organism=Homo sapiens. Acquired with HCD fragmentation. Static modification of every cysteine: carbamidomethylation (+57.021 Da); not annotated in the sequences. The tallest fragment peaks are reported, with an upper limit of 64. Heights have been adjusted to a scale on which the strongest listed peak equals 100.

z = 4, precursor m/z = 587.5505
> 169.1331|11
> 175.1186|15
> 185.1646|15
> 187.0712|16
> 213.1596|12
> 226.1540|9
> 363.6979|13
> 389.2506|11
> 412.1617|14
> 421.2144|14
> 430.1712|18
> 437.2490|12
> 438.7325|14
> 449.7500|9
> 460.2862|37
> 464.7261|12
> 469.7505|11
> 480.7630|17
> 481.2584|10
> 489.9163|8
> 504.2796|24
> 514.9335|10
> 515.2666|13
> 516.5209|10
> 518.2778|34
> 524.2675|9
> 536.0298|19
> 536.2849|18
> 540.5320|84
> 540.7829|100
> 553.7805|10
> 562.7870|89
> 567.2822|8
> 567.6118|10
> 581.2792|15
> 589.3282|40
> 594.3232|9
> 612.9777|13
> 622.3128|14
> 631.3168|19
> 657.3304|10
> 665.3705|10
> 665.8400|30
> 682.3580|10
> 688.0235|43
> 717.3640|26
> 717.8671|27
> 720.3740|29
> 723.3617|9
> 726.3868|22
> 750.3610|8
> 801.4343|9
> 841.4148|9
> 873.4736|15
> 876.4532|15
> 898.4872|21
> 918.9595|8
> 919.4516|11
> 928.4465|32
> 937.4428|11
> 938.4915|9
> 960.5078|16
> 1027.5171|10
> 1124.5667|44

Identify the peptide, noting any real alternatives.
ERPKTHVTHHPVSDHEATLR 90%

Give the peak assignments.
ion	m/z
y1	175.1186
y3	389.2506
y4	460.2862
y5	589.3282
y6	726.3868
y6²⁺	363.6979
y7	841.4148
y7²⁺	421.2144
y8	928.4465
y8²⁺	464.7261
y9	1027.5171
y10	1124.5667
y10²⁺	562.7870
y11²⁺	631.3168
y16²⁺	918.9595
y16³⁺	612.9777
y18³⁺	688.0235
y10-H2O²⁺	553.7805
y11-H2O²⁺	622.3128